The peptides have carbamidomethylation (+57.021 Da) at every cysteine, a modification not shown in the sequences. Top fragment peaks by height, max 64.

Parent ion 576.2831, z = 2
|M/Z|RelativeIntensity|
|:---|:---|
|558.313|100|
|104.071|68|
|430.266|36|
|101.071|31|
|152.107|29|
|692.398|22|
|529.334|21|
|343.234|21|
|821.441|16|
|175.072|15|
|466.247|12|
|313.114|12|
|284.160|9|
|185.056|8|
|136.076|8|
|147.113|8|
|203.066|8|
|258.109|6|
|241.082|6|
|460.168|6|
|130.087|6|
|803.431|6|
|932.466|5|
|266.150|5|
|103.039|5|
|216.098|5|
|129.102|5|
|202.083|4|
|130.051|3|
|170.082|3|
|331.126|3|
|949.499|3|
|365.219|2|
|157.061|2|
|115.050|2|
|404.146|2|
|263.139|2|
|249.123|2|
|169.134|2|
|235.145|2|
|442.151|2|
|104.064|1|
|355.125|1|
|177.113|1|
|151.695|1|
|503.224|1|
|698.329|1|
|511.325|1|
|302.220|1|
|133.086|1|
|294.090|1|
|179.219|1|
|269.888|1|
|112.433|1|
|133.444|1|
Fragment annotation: 430.266 [y3] | 101.071 [Q immonium] | 692.398 [y5] | 529.334 [y4] | 343.234 [y2] | 821.441 [y6] | 175.072 [a2] | 466.247 [y7-18^2+] | 313.114 [b3-18] | 284.160 [int SK(cr)] | 185.056 [b2-18] | 136.076 [Y immonium] | 147.113 [y1] | 203.066 [b2] | 258.109 [int QE] | 460.168 [b4] | 130.087 [y1-17] | 803.431 [y6-18] | 932.466 [y7-17] | 266.150 [int SK(cr)-18] | 216.098 [int SQ] | 129.102 [y1-18] | 331.126 [b3] | 949.499 [y7] | 263.139 [int YV] | 235.145 [int YV-28] | 511.325 [y4-18]
Candidate: DSQEYVSK(cr)K
Confidence: almost certain
Modified residues: crotonylation on K8
Formula: C50H78N12O19
Calculated monoisotopic mass: 1150.5506 Da
Mass error: +0.9 ppm
Cleavages seen: 7 of 8
Measured neutral mass: 1150.552 Da
Order taken from the database: D1-S2

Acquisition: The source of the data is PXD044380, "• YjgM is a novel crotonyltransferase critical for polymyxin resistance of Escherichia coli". Source organism: Escherichia coli. The sample: material: whole-cell protein; genotype: wild type; extract: crotonyl-lysine peptide enrichment. Digestion protease: trypsin. Mass spectrometer: Q Exactive. Fragmentation method: HCD.